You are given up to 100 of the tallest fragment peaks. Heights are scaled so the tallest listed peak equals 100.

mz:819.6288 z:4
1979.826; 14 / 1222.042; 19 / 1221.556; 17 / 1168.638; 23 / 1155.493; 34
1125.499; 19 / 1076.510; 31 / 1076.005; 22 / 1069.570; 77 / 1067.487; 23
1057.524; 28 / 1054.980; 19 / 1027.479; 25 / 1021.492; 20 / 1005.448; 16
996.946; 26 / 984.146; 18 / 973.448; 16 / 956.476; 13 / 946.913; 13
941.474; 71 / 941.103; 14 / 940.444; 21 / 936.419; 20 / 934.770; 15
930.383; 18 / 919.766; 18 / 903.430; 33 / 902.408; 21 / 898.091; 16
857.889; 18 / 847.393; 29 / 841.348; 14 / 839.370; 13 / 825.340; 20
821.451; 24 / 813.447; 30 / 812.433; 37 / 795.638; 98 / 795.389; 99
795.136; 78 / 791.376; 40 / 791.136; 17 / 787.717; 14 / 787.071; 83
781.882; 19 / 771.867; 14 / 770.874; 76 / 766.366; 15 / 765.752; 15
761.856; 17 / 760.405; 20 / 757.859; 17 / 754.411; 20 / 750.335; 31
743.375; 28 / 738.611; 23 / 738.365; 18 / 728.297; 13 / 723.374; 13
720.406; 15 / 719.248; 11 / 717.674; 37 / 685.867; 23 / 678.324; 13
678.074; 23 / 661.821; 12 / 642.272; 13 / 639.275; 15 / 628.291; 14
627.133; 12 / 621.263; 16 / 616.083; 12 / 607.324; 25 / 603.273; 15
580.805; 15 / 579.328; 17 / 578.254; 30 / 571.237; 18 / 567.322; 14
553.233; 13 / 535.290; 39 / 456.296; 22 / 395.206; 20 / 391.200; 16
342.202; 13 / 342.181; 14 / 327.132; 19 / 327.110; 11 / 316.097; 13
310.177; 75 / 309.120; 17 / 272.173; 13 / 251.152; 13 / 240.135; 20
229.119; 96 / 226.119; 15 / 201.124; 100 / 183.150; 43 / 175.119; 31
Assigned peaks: 310.177 -> y2+ +YK | 812.433 -> y6+ | 941.474 -> y7+ +E | 1069.570 -> y8+ +K | 535.290 -> y8++ | 1168.638 -> y9+ +V | 685.867 -> y11++ +TT | 229.119 -> b2+ +VE | 342.202 -> b3+ +L | 607.324 -> b5+ +QH | 720.406 -> b6+ +I | 580.805 -> b10-H3PO4++ | 1005.448 -> b17-H3PO4++ | 1054.980 -> b18-H3PO4++ | 201.124 -> a2+ | 579.328 -> a5+ | 795.136 -> prec-H3PO4++++ | 795.389 -> prec-H3PO4++++ M+1 | 795.638 -> prec-H3PO4++++ M+2 | 813.447 -> y6+ M+1
Best candidate: VELQHIS[+79.9663]QKDC[+57.0215]QEDDTTVKEQNFLYK [secure, 98%]
PTMs: phosphorylation on S7 and carbamidomethylation on C11; Theoretical neutral mass: 3274.4853 Da; Precursor mass error: +0.2 ppm; Observed mass: 3274.486 Da

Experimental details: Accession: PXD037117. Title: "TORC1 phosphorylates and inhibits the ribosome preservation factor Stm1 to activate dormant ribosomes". Organisms in this study: Saccharomyces cerevisiae and Homo sapiens. Conditions of this sample: extract: phosphopeptides (Fe(III)-IMAC enrichment). What were the spectra measured on? Orbitrap Fusion Lumos.